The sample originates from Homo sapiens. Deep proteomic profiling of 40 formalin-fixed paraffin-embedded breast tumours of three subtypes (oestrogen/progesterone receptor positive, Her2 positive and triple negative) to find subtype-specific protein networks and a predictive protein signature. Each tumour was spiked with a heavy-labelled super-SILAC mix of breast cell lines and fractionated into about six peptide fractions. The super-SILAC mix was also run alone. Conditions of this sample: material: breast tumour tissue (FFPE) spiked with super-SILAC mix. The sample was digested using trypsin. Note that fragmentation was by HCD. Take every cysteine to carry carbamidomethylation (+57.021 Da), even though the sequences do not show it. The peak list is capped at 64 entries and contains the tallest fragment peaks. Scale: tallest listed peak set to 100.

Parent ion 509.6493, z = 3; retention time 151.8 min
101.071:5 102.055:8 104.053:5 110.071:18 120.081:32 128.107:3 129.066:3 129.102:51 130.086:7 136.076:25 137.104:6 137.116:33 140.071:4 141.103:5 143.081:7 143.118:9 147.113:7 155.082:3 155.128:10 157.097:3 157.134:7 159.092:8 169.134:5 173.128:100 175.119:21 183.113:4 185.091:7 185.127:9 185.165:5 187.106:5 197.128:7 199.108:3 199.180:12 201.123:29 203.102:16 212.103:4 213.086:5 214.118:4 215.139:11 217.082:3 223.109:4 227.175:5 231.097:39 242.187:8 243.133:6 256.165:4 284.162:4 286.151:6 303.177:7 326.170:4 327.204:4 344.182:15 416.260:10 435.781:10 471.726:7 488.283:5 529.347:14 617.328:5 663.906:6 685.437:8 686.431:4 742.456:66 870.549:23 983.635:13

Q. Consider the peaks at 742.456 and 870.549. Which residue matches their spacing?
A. The difference is 128.093, which corresponds to lysine (K), residue mass 128.095.

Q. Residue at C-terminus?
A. Arginine, R.

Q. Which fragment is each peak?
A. 101.071 [Imm-Q], 102.055 [Imm-E], 129.102 [int(GV-CO)], 157.097 [int(GV)], 173.128 [a2], 175.119 [y1], 183.113 [b2-H2O], 197.128 [int(LT-H2O)], 199.180 [int(IL-CO)], 201.123 [b2], 203.102 [int(TE-CO)], 213.086 [int(TE-H2O)], 214.118 [int(GGV)], 215.139 [int(LT)], 227.175 [int(IL)], 231.097 [int(TE)], 242.187 [int(LK)], 243.133 [int(EI)], 284.162 [b3-H2O], 286.151 [y2-NH3], 303.177 [y2], 326.170 [int(LTE-H2O)], 327.204 [int(GGVL)], 344.182 [int(LTE)], 416.260 [y3], 435.781 [y8^2], 529.347 [y4], 663.906 [y12^2], 685.437 [y6], 742.456 [y7], 870.549 [y8], 983.635 [y9]

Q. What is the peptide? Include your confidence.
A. SLTEILKGGVLIQR
Confidence: confident, 99%